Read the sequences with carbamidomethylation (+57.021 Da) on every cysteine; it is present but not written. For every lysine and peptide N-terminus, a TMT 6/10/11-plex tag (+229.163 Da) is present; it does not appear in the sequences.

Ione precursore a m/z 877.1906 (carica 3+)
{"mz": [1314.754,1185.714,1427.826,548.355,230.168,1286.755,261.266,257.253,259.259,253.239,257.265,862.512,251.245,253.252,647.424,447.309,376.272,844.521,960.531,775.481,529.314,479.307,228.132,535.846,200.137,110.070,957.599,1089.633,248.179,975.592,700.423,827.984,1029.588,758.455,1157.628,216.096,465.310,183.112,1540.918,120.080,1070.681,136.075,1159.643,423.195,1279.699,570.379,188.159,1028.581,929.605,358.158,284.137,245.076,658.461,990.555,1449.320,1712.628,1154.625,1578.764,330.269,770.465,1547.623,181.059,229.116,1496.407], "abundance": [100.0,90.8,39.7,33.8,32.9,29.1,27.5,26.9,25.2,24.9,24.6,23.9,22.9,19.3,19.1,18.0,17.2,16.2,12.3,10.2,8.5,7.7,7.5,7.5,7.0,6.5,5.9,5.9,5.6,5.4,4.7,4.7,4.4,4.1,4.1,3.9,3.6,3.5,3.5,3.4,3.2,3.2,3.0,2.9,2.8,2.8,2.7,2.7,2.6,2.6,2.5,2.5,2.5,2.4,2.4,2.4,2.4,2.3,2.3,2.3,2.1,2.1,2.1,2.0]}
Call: AKGEILDEIINLSQVTAK (almost certain)
Mods: only the fixed ones
Monoisotopic mass: 2628.5671 Da
Precursor mass error: -6.5 ppm
Intensity explained: 65%
Bond coverage: 15 of 17
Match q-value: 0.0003
Observed mass: 2628.550 Da
Order not fixed by the main ion series: A1-K2, G3-E4
Fragment assignments: 200.137 [int IN-28], 216.096 [int SQ], 228.132 [int IN], 229.116 [int LD], 230.168 [tag ion], 245.076 [int DE], 358.158 [int LDE], 376.272 [y(1)], 447.309 [y(2)], 479.307 [b(5)^2+], 535.846 [b(6)^2+], 548.355 [y(3)], 647.424 [y(4)], 658.461 [b(2)], 758.455 [y(5)-17], 775.481 [y(5)], 827.984 [b(11)^2+], 844.521 [b(4)], 862.512 [y(6)], 929.605 [a(5)], 957.599 [b(5)], 975.592 [y(7)], 1070.681 [b(6)], 1089.633 [y(8)], 1185.714 [b(7)], 1286.755 [a(8)], 1314.754 [b(8)], 1427.826 [b(9)], 1540.918 [b(10)]

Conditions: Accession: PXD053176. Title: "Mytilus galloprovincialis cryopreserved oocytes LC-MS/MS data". The biological source of the sample is Mytilus galloprovincialis. The sample: material: oocytes; multiplexed conditions: seawater control, DMSO 1.5 M, ethylene glycol 1.5 M, each cryoprotectant with flash freezing or monitored slow freezing; fraction: 7. Enzyme used for proteolysis: trypsin. Instrument: LTQ Orbitrap Elite.